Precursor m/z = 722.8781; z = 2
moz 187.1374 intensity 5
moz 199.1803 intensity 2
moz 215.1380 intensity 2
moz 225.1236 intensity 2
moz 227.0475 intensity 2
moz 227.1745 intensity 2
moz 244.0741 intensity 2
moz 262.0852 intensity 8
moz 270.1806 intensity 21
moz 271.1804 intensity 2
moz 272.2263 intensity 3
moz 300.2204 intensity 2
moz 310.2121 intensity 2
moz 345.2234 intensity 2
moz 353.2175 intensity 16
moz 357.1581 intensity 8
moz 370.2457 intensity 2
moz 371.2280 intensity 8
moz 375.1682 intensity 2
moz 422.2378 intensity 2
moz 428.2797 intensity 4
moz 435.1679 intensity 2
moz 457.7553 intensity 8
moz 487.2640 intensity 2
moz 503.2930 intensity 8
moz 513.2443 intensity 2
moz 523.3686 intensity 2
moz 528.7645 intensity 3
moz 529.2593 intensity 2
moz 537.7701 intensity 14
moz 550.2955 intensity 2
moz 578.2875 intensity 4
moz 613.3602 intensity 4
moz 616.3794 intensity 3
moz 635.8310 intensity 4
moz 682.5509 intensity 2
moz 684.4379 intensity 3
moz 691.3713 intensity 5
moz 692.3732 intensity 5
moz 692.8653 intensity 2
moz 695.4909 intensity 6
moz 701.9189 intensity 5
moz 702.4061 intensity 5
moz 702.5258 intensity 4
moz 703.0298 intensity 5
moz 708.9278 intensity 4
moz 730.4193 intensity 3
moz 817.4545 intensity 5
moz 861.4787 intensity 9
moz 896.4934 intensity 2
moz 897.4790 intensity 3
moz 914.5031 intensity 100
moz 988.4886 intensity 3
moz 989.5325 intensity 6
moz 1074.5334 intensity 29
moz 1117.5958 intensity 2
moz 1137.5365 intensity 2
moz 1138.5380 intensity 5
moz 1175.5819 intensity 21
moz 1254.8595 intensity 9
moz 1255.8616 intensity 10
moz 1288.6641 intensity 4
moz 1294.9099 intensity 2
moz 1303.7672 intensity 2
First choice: (+43.01)-ILTC(+57.02)PSNLGTGLR 0.99
PTMs: carbamylation on the N-terminus and carbamidomethylation on C4
Calculated monoisotopic mass: 1443.7504 Da
Error: -6.1 ppm
Explained intensity: 66%
Backbone bonds with an ion: 9 of 12
Measured neutral mass: 1443.742 Da
Peak identities: 345.2234 (y3), 503.2930 (y5), 616.3794 (y6), 730.4193 (y7), 817.4545 (y8), 914.5031 (y9), 457.7553 (y9++), 1074.5334 (y10), 537.7701 (y10++), 1175.5819 (y11), 1288.6641 (y12), 270.1806 (b2), 371.2280 (b3), 896.4934 (y9-H2O), 897.4790 (y9-NH3), 528.7645 (y10-H2O++), 529.2593 (y10-NH3++), 635.8310 (y12-H2O++), 353.2175 (b3-H2O), 513.2443 (b4-H2O), 215.1380 (LT internal), 244.0741 (TC(+57.02)-H2O internal), 262.0852 (TC(+57.02) internal), 357.1581 (LTC(+57.02)-H2O internal), 375.1682 (LTC(+57.02) internal)

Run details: The analysed material came from Homo sapiens. Conditions of this sample: strain: BT-474; material: cultured breast cancer cells; extract: full proteome, hydrophilic strong anion exchange fractionation; fraction: 1. MS2 fragmentation method: HCD.